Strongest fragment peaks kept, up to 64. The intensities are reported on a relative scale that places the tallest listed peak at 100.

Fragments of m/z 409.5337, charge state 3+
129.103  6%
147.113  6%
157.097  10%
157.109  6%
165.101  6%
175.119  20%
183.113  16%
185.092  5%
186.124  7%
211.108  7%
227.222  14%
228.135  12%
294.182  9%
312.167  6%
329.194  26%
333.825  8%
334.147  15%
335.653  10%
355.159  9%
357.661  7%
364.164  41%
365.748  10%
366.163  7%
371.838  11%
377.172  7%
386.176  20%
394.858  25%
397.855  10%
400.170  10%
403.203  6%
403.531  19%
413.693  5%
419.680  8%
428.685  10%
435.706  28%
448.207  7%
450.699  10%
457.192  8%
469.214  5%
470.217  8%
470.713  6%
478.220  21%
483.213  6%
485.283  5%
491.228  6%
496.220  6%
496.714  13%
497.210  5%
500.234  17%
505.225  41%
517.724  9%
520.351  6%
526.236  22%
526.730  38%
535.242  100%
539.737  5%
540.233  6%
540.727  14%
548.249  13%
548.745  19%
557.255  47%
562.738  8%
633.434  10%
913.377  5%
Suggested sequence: unknown
Observed mass: 1225.579 Da

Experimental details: Sample organism: Danio rerio. Anti-GFP agarose immunoprecipitation from oocyte or embryo lysates, on-bead tryptic digestion; nanoLC (PepMap C18, 120 min gradient) on Orbitrap Exploris 480 or Orbitrap Eclipse with FAIMS, data-dependent acquisition. Peptides were produced with trypsin as the protease. Frag. method: HCD.